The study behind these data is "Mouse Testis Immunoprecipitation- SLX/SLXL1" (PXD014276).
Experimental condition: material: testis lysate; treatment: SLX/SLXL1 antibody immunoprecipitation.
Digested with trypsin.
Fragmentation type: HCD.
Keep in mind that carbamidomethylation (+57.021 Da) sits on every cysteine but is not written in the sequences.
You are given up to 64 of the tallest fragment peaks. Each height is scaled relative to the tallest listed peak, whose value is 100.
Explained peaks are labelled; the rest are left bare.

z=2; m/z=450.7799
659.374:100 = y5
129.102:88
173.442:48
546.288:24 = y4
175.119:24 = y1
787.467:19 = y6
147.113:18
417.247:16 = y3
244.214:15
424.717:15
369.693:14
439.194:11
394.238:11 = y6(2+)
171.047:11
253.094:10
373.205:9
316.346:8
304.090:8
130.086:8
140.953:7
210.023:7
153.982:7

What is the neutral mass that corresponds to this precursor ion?
The neutral mass is 899.545 Da, from (m/z − 1.00728) × 2.

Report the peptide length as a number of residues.
The peptide is 7 residues long.

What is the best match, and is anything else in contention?
LKLELER
Match probability: 85%
Lower-ranked matches: none of these 15%

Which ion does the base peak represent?
At m/z 659.374 the ion is y5, which denotes the last 5 residues (LELER), charge 1+.

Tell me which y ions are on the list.
y1, y3, y4, y5 and y6.

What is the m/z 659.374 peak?
m/z 659.374 is identified as y5, representing the last 5 residues (LELER), charge 1+.

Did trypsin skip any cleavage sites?
The peptide has 1, after K2.